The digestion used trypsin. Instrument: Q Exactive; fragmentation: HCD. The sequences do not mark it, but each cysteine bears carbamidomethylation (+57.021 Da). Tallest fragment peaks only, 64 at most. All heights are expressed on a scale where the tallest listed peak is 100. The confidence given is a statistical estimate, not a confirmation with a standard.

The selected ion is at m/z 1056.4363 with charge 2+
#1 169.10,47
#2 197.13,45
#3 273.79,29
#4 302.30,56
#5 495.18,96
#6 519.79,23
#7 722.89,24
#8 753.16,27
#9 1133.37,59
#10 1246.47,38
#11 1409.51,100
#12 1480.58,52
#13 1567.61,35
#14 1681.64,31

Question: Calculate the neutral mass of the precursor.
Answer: Subtract 1.00728 from the m/z and multiply the result by 2: 2110.858 Da.

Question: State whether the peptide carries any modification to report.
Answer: No, none.

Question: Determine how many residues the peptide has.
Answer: The peptide has 17 residues.

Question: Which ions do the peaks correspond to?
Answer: 169.10 (internal-PA), 197.13 (b2), 495.18 (y3), 1133.37 (y8), 1246.47 (y9), 1409.51 (y10), 1480.58 (y11), 1567.61 (y12), 1681.64 (y13)

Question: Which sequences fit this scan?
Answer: VPAYNSAYIECAYDCCR (firm)

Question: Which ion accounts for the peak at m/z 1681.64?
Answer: Ion: y13. m/z: 1681.64. Corresponds to the last 13 residues (NSAYIECAYDCCR), charge 1+.

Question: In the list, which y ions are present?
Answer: y3, y8, y9, y10, y11, y12 and y13.